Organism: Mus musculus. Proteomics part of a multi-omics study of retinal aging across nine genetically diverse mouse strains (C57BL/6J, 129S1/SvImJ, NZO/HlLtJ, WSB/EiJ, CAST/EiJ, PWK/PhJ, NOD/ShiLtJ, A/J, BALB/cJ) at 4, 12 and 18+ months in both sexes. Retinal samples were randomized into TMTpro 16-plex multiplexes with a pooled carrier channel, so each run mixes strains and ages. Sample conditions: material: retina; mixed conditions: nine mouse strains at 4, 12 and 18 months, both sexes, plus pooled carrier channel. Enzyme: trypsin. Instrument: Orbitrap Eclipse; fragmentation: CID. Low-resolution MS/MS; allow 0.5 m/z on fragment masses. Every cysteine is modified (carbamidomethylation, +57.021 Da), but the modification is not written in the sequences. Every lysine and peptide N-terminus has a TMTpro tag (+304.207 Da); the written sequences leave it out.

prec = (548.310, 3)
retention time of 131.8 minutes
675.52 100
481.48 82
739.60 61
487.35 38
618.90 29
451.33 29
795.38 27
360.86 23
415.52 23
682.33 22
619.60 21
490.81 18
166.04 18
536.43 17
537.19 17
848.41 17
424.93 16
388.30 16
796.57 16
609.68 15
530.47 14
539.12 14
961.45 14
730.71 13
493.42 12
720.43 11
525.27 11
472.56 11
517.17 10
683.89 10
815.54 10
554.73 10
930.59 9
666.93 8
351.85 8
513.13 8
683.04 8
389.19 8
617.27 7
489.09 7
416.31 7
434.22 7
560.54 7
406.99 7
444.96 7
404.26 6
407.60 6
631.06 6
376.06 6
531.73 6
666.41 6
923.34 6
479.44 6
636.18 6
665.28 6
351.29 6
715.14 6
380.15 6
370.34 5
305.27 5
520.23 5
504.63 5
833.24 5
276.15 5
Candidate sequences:
  VTNTQIFQLQF, probability 99%
Backbone bonds with an ion: 8 of 10
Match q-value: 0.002
Source protein: Auxilin (Dnajc6, Q80TZ3)
Protein positions: 340-350
Protein's organism: Mus musculus
Stretches of unproven order: T2-T4
Assigned peaks:
166.04: y1
276.15: y2-H2O
360.86: b4++
404.26: b1
424.93: b5++
481.48: b6++
487.35: b2-H2O
517.17: y4-H2O
554.73: b7++
618.90: b8++
665.28: y5-NH3
666.41: b9-H2O++
675.52: b9++
682.33: y5
720.43: b4
739.60: b10++
795.38: y6
796.57: y6 13C
848.41: b5
923.34: y7
961.45: b6